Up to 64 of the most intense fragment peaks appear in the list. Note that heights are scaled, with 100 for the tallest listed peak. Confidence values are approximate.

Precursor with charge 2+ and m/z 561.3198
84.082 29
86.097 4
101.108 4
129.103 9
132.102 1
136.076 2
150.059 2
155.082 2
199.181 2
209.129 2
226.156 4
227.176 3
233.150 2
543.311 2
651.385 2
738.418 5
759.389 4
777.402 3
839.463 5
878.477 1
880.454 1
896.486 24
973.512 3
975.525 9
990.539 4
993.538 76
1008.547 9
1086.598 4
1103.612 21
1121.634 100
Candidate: KPGTSYRVTL, probability 0.99
Calculated mass: 1120.6241 Da
Precursor mass error: +0.9 ppm
Backbone bonds with an ion: 7 of 9
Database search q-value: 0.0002
Taxon: Homo sapiens
Labelled peaks:
132.102	y1
233.150	y2
651.385	y5
738.418	y6
839.463	y7
896.486	y8
993.538	y9
226.156	b2
990.539	b9
878.477	y8-H2O
975.525	y9-H2O
209.129	b2-NH3
973.512	b9-NH3
101.108	a1
1121.634	parent
155.082	internal-PG
84.082	imm(K-NH3)
86.097	imm(L/I)
136.076	imm(Y)

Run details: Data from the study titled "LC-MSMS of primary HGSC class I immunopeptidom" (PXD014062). The specimen is from Homo sapiens. Sample conditions: material: ovarian tumor tissue; clinical group: high-grade serous ovarian carcinoma; extract: MHC class I immunoprecipitated peptides (W6/32). Protease treatment was omitted before the peptides were measured. Acquired on Q Exactive HF.